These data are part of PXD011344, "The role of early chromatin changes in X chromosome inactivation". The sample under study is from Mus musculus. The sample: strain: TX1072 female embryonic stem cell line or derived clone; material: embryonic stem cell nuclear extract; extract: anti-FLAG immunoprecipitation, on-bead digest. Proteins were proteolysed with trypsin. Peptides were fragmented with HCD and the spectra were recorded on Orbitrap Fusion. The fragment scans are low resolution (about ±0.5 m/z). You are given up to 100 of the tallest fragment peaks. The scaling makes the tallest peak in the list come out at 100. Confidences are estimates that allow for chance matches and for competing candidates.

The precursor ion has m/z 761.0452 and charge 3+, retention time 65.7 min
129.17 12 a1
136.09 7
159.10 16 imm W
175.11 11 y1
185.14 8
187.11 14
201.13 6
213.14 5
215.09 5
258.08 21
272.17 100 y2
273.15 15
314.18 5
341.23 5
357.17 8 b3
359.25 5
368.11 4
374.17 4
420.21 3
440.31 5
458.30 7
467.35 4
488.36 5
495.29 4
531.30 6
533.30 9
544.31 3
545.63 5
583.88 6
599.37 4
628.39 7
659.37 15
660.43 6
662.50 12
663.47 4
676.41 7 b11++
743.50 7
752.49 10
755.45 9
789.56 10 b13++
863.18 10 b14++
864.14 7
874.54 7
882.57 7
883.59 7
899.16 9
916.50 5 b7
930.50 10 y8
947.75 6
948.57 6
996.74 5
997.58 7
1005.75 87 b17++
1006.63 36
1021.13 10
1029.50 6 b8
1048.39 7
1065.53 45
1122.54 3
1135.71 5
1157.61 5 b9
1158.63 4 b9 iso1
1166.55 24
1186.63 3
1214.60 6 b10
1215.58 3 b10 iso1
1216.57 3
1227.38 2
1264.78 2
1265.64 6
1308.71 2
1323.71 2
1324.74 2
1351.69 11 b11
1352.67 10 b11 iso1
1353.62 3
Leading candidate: RAELEMWLQGHPEFAVDPR, high, 99%
Modifications: none | Precursor mass error: +1.2 ppm | Intensity explained: 42% | Bond coverage: 10 of 18 | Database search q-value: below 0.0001 | Protein's organism: Mus musculus | Measured neutral mass: 2280.114 Da | Order not fixed by the main ion series: R1-E3, L4-W7, P12-E13, A15-D17